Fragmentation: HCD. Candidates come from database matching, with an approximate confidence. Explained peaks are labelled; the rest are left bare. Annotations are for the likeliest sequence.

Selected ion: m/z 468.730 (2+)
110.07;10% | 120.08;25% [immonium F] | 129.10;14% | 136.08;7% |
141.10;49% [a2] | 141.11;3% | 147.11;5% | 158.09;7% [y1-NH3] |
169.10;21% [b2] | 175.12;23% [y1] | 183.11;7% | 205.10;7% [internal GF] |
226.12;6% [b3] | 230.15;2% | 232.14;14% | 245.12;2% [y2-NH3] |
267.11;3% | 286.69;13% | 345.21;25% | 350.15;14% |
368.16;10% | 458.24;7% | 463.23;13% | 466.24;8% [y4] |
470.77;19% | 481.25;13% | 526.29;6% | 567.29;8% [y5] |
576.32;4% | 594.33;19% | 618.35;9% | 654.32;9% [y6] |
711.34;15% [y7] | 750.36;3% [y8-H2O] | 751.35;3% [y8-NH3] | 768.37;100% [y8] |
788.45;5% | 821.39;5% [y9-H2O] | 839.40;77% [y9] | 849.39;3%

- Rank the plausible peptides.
  PAGGSTGFSR
Confidence in the match: confident

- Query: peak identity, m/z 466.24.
  The peak at m/z 466.24 is the ion y4, which here means the last 4 residues (GFSR), charge 1+.